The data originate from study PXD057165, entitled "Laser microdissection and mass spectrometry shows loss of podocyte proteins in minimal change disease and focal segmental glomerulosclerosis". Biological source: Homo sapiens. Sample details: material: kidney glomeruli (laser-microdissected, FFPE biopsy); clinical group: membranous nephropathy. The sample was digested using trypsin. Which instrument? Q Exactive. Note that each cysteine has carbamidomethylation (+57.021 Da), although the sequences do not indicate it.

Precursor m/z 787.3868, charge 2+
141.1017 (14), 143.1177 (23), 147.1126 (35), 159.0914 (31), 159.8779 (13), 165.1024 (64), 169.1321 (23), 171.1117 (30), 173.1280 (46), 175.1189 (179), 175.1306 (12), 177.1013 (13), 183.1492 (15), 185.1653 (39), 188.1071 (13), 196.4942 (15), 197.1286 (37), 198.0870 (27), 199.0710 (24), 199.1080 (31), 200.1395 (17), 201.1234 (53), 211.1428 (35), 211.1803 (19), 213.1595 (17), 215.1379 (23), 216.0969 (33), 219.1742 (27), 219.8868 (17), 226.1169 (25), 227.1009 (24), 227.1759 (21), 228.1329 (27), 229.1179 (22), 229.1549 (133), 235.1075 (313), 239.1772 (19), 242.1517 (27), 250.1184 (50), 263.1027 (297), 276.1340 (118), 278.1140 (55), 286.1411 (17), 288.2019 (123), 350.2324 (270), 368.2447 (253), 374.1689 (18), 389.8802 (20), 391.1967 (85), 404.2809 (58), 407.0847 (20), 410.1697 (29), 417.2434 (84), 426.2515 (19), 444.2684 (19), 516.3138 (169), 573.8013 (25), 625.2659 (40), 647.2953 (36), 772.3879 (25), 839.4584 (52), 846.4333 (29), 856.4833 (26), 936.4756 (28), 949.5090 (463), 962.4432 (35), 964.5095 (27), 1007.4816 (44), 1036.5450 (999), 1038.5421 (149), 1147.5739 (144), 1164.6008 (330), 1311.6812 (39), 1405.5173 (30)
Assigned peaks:
175.1189	y1 +R
288.2019	y2 +L
417.2434	y3 +E
516.3138	y4 +V
949.5090	y8
1036.5450	y9 +S
1164.6008	y10 +Q
1311.6812	y11 +F
263.1027	b2 +DF
410.1697	b3 +F
625.2659	b5 +QS
1147.5739	y10-NH3
573.8013	y10-H2O²⁺
235.1075	a2
198.0870	internal-QS-H2O
201.1234	internal-VE-CO
216.0969	internal-QS
229.1179	internal-VE
276.1340	internal-FQ
Proposed peptide: DFFQSYGNVVELR (confident)
Formula: C72H104N18O22
Theoretical neutral mass: 1572.7573 Da
Intensity explained: 61%
Cleavages seen: 8 of 12
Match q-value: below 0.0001
Source protein: Ras GTPase-activating protein-binding protein 1 (G3BP1, Q13283)
Protein positions: 358-370
Taxon: Homo sapiens
Observed mass: 1572.759 Da
Residues the ladder does not order: D1-F2, Y6-V9